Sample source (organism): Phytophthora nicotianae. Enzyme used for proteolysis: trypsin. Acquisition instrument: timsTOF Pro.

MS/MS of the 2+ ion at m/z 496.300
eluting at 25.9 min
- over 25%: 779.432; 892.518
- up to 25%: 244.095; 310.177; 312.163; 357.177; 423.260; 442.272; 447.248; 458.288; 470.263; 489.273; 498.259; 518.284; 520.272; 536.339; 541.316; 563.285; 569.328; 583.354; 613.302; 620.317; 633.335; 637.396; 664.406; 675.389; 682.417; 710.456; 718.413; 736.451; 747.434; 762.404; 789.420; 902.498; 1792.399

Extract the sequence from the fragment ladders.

The precursor ion at m/z 496.300 carries charge 2+, so its neutral mass is 990.585 Da.

Series: y; read from: C-terminus; start: water plus a proton (19.018):
y2 310.177: +291.159 = a gap that may be K + Y (this step gives no order)
y3 423.260: +113.083 = L/I
y4 536.339: +113.079 = L/I
y5 664.406: +128.067 = Q
y6 779.432: +115.026 = D
y7 892.518: +113.086 = L/I
Delta (MH+ - last y): 99.07 = V

From the N-terminus, the b series, with one proton (1.007) as its origin:
b(n) 569.328: +568.321 = a gap that this step does not resolve
b(n) 682.417: +113.089 = L/I
(MH+ - H2O) less the final b ion: 291.17 = a gap that may be K + Y (this step gives no order)

Reading, N- to C-terminus: VLDQLL[291.159] (unresolved stretches are given as masses). Any L could be I.

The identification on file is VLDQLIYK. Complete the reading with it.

Gap 291.159 -> YK (291.158)
The whole peptide comes to 990.575 Da, against 990.585 measured.

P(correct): 0.99
Peaks accounted for: 310.177 [y2] | 423.260 [y3] | 536.339 [y4] | 664.406 [y5] | 779.432 [y6] | 892.518 [y7] | 569.328 [b5] | 682.417 [b6] | 762.404 [y6-NH3] | 244.095 [internal DQ] | 357.177 [internal LDQ] | 470.263 [internal LDQL]